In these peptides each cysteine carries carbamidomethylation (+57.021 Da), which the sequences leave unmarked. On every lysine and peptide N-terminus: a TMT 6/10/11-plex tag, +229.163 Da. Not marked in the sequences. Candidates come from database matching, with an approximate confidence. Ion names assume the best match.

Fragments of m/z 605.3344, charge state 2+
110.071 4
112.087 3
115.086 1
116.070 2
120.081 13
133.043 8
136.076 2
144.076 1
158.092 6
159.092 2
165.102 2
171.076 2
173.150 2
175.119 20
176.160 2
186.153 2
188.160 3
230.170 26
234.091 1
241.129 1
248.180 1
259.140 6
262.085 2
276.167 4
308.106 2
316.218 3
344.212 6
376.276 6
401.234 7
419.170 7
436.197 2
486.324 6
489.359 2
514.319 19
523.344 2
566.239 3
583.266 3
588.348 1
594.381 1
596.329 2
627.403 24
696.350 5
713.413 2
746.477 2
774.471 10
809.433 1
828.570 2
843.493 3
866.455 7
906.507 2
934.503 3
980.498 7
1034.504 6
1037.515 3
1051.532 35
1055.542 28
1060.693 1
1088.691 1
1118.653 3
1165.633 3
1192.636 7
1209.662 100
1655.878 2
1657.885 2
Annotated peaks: 175.119 is y1+ | 276.167 is y2+ | 436.197 is y3+ | 583.266 is y4+ | 696.350 is y5+ | 809.433 is y6+ | 866.455 is y7+ | 344.212 is b1+ | 401.234 is b2+ | 514.319 is b3+ | 627.403 is b4+ | 774.471 is b5+ | 934.503 is b6+ | 158.092 is y1-NH3+ | 259.140 is y2-NH3+ | 419.170 is y3-NH3+ | 566.239 is y4-NH3+ | 316.218 is a1+ | 486.324 is a3+ | 746.477 is a5+ | 906.507 is a6+ | 596.329 is precursor-H2O++ | 1209.662 is precursor+ | 112.087 is immonium R-NH3 | 120.081 is immonium F | 133.043 is immonium C(cam) | 230.170 is cleaved tag
Sequence: NGILFCTR, probability 99%
Modified residues: only the fixed ones | Theoretical neutral mass: 1208.6539 Da | Backbone bonds with an ion: 7 of 7 | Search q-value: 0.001 | Source protein: Serine protease inhibitor Kazal-type 5 (SPINK5, Q9NQ38) | Protein positions: 306-313 | Residues whose order the peaks leave open: none

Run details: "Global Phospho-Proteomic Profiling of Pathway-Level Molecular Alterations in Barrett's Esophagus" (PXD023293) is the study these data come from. The sample originates from Homo sapiens. Sample conditions: material: esophageal biopsy; multiplexed: Barrett's esophagus, paired adjacent normal and non-Barrett's control biopsies. Proteins were digested with trypsin. Run on Q Exactive HF-X. Charge deconvolution was applied to those fragments whose charge was readable.